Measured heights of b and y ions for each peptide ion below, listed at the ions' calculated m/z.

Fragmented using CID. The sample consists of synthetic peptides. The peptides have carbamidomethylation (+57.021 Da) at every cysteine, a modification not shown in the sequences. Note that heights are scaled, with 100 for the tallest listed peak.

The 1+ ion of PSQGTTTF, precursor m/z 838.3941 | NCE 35
1) '313.151': 54.3 b3
2) '370.172': 26.1 b4
3) '469.229': 8.7 y4
4) '471.220': 63.0 b5
5) '526.251': 8.7 y5
6) '572.267': 50.0 b6
7) '654.309': 89.1 y6
8) '673.315': 100.0 b7
9) '741.341': 30.4 y7

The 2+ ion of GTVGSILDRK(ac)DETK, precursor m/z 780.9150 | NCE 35
1) '248.160': 14.0 y2
2) '258.145': 5.0 b3
3) '377.203': 11.0 y3
4) '402.198': 4.0 b5
5) '450.251': 2.0 b9 2+
6) '467.235': 2.0 y7 2+
7) '492.230': 12.0 y4
8) '515.282': 7.0 b6
9) '523.777': 10.0 y8 2+
10) '535.304': 7.0 b10 2+
11) '580.320': 12.0 y9 2+
12) '592.817': 15.0 b11 2+
13) '623.836': 30.0 y10 2+
14) '628.366': 7.0 b7
15) '652.346': 55.0 y11 2+
16) '657.338': 11.0 b12 2+
17) '662.336': 13.0 y5
18) '701.880': 41.0 y12 2+
19) '743.393': 25.0 b8
20) '752.404': 37.0 y13 2+
21) '818.437': 100.0 y6
22) '899.495': 10.0 b9
23) '933.464': 33.0 y7
24) '1046.548': 37.0 y8
25) '1069.600': 11.0 b10
26) '1159.632': 9.0 y9
27) '1184.627': 92.0 b11
28) '1246.664': 10.0 y10
29) '1303.685': 14.0 y11
30) '1313.670': 75.0 b12
31) '1402.754': 4.0 y12
32) '1414.717': 28.0 b13

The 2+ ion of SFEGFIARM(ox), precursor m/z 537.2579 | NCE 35
1) '166.053': 15.0 y1
2) '235.108': 47.0 b2
3) '253.641': 1.0 y4 2+
4) '322.154': 36.0 y2
5) '327.176': 3.0 y5 2+
6) '364.150': 21.0 b3
7) '393.191': 100.0 y3
8) '420.208': 25.0 y7 2+
9) '421.172': 17.0 b4
10) '454.735': 7.0 b8 2+
11) '493.742': 6.0 y8 2+
12) '506.276': 96.0 y4
13) '568.240': 26.0 b5
14) '653.344': 32.0 y5
15) '681.324': 30.0 b6
16) '710.365': 90.0 y6
17) '752.361': 14.0 b7
18) '839.408': 71.0 y7
19) '908.462': 46.0 b8

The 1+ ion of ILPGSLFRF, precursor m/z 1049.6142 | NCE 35
1) '322.187': 2.2 y2
2) '468.282': 4.4 b5
3) '469.256': 11.1 y3
4) '581.366': 6.7 b6
5) '582.340': 4.4 y4
6) '669.372': 6.7 y5
7) '726.393': 8.9 y6
8) '728.434': 6.7 b7
9) '823.446': 53.3 y7
10) '884.535': 100.0 b8
11) '936.530': 2.2 y8

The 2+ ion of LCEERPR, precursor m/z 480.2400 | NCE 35
1) '175.119': 35.9 y1
2) '272.172': 71.8 y2
3) '274.122': 51.3 b2
4) '279.161': 82.0 y4 2+
5) '343.683': 28.2 y5 2+
6) '344.658': 5.1 b5 2+
7) '403.165': 59.0 b3
8) '423.698': 100.0 y6 2+
9) '428.273': 89.7 y3
10) '532.207': 28.2 b4
11) '557.315': 46.1 y4
12) '686.358': 51.3 y5
13) '688.308': 46.1 b5
14) '785.361': 12.8 b6
15) '846.389': 10.3 y6

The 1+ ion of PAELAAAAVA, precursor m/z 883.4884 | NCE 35
1) '411.224': 3.0 b4
2) '482.261': 2.0 b5
3) '553.298': 6.0 b6
4) '624.335': 16.0 b7
5) '695.372': 58.0 b8
6) '794.441': 100.0 b9

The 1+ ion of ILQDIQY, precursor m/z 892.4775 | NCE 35
1) '310.140': 2.0 y2
2) '355.234': 10.0 b3
3) '423.224': 3.0 y3
4) '470.261': 23.0 b4
5) '538.251': 5.0 y4
6) '583.345': 52.0 b5
7) '666.309': 12.0 y5
8) '711.404': 100.0 b6

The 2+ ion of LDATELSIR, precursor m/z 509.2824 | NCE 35
1) '175.119': 11.0 y1
2) '229.118': 44.0 b2
3) '288.203': 15.0 y2
4) '300.155': 16.0 b3
5) '359.708': 1.0 y6 2+
6) '375.235': 48.0 y3
7) '395.227': 10.0 y7 2+
8) '401.203': 16.0 b4
9) '452.740': 3.0 y8 2+
10) '488.319': 67.0 y4
11) '530.246': 17.0 b5
12) '617.362': 72.0 y5
13) '643.330': 22.0 b6
14) '718.409': 49.0 y6
15) '730.362': 6.0 b7
16) '789.446': 100.0 y7
17) '843.446': 5.0 b8
18) '904.473': 15.0 y8

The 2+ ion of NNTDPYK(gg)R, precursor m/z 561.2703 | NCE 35
1) '175.119': 8.0 y1
2) '229.093': 24.0 b2
3) '330.141': 25.0 b3
4) '339.190': 7.0 y4 2+
5) '396.704': 2.0 y5 2+
6) '417.257': 7.0 y2
7) '445.168': 44.0 b4
8) '447.227': 13.0 y6 2+
9) '474.215': 6.0 b7 2+
10) '504.249': 64.0 y7 2+
11) '542.221': 26.0 b5
12) '580.320': 5.0 y3
13) '677.373': 100.0 y4
14) '705.284': 4.0 b6
15) '792.400': 62.0 y5
16) '893.448': 12.0 y6
17) '947.422': 10.0 b7
18) '1007.490': 1.0 y7

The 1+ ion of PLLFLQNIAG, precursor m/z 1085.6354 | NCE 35
1) '471.297': 3.0 b4
2) '502.262': 1.0 y5
3) '584.381': 5.0 b5
4) '615.346': 1.0 y6
5) '712.439': 19.0 b6
6) '762.414': 2.0 y7
7) '826.482': 13.0 b7
8) '875.499': 1.0 y8
9) '939.566': 100.0 b8
10) '1010.603': 33.0 b9

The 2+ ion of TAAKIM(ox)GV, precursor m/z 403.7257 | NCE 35
1) '173.092': 35.0 b2
2) '175.108': 6.0 y2
3) '244.129': 3.0 b3
4) '317.683': 2.0 y6 2+
5) '322.143': 2.0 y3
6) '345.186': 6.0 b7 2+
7) '353.202': 5.0 y7 2+
8) '372.224': 19.0 b4
9) '435.227': 2.0 y4
10) '485.308': 2.0 b5
11) '563.322': 8.0 y5
12) '632.344': 12.0 b6
13) '634.359': 100.0 y6
14) '689.365': 3.0 b7
15) '705.396': 4.0 y7